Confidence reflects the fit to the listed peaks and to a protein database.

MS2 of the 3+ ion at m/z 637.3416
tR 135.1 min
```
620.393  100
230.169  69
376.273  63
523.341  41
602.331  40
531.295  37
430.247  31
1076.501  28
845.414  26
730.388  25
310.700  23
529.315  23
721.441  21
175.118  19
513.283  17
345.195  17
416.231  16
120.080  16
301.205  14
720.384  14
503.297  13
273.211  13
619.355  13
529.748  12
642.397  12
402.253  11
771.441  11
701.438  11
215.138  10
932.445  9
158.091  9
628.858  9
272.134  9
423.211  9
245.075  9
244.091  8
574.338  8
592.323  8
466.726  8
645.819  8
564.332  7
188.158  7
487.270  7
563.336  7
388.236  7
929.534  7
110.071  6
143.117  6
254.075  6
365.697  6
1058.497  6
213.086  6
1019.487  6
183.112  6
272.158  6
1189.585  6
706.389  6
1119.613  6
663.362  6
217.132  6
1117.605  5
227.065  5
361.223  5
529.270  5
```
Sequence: (+229.16)-AETAQDSSGLTPFK(+229.16)
Estimated confidence: 0.99
Chemical formula: C78[13C]8H138N18[15N]2O28
Intensity explained: 66%
Precursor neutral mass: 1909.003 Da
Identified fragments: 120.080 is imm(F) | 215.138 is int LT | 230.169 is whole tag | 244.091 is int QD | 272.158 is int GLT | 273.211 is a1+ | 301.205 is b1+ | 310.700 is y3++ | 361.223 is y4++ | 376.273 is y1+ | 402.253 is a2+ | 430.247 is b2+ | 503.297 is a3+ | 513.283 is b3-H2O+ | 523.341 is y2+ | 531.295 is b3+ | 574.338 is a4+ | 602.331 is b4+ | 620.393 is y3+ | 721.441 is y4+ | 730.388 is b5+ | 845.414 is b6+ | 932.445 is b7+ | 1019.487 is b8+ | 1058.497 is b9-H2O+ | 1076.501 is b9+ | 1189.585 is b10+

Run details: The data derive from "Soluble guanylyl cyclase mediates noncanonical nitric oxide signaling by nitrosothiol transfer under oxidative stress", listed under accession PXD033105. Species in the dataset: Mus musculus and Rattus norvegicus. Digestion was done with trypsin. The data come from Q Exactive HF.